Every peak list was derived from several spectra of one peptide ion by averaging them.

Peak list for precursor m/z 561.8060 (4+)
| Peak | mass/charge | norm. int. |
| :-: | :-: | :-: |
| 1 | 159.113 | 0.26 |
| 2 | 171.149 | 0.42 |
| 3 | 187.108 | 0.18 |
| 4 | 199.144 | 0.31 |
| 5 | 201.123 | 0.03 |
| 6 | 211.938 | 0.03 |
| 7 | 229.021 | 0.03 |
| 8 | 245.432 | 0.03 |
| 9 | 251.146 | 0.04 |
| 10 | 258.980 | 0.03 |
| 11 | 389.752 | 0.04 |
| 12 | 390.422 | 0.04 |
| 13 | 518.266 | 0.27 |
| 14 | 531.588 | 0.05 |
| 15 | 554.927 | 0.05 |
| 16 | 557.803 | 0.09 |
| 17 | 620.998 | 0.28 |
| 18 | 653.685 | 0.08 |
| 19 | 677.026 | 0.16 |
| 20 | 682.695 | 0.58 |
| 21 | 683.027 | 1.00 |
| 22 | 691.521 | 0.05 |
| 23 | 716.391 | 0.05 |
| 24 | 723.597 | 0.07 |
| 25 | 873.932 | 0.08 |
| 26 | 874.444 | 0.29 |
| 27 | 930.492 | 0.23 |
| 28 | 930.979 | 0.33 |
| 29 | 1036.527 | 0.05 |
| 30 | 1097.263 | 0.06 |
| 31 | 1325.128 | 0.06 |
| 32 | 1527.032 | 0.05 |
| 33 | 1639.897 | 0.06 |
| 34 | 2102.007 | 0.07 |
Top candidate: VVSVLTVLHQDWLNGKEYK[+15.9949] - 60% / none of these - 40%
Explained peaks: 930.492 y15²⁺; 653.685 y16³⁺; 682.695 y17³⁺; 199.144 b2; 518.266 y8-H2O²⁺; 171.149 a2; 683.027 y17³⁺ iso1; 930.979 y15²⁺ iso1

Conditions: The fragmentation method was HCD.